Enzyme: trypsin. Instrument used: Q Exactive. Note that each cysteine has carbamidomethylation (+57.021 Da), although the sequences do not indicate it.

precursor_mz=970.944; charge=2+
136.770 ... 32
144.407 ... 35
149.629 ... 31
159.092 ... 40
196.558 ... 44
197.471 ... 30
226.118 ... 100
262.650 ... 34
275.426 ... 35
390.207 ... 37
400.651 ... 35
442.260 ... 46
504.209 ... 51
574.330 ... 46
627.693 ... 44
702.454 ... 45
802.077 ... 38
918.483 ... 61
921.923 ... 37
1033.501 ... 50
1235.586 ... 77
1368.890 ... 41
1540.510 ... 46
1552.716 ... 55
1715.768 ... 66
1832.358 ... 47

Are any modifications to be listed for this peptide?
The answer is no.

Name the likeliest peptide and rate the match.
1. PQYDTTMADACIALSQR [99%]

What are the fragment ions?
226.12 b2, 390.21 y3, 504.21 b4, 574.33 y5, 918.48 y8, 1033.50 y9, 1235.59 y11, 1552.72 y14, 1715.77 y15

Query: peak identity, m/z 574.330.
m/z 574.330 represents y5, namely the last 5 residues (ALSQR), charge 1+.